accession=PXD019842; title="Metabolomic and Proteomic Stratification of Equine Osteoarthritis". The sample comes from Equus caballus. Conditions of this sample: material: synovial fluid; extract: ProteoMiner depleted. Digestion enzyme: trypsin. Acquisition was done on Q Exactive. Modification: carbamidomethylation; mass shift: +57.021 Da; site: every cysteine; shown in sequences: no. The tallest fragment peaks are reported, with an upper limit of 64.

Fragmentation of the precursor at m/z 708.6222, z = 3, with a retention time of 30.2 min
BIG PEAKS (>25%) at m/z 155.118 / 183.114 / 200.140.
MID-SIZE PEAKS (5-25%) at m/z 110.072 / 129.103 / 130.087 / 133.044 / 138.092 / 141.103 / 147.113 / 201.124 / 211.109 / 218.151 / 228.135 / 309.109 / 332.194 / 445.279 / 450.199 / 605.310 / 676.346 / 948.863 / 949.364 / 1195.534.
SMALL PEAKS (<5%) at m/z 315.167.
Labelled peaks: 147.113 (y1 +K) | 218.151 (y2 +A) | 332.194 (y3 +N) | 445.279 (y4 +L) | 605.310 (y5 +C) | 676.346 (y6 +A) | 1195.534 (y11) | 948.863 (y16²⁺) | 228.135 (b2 +NL) | 129.103 (y1-H2O) | 130.087 (y1-NH3) | 201.124 (y2-NH3) | 211.109 (b2-NH3) | 200.140 (a2) | 315.167 (a3) | 110.072 (immonium H) | 133.044 (immonium C(cam)) | 949.364 (y16²⁺ M+1)
Peptide: NLDECCHSEDSTACLNAK
Estimated confidence: 90%
Molecular formula: C81H130N26O35S3
Theoretical neutral mass: 2122.8354 Da
Error: +4.4 ppm
Intensity explained: 77%
Cleavages seen: 8 of 17
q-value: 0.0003
Source protein: Vitamin D-binding protein (GC, F6T0P6)
Location: 385-402
Species: Equus caballus
Neutral mass: 2122.845 Da
Order not fixed by the main ion series: N1-L2, D3-H7, S8-T12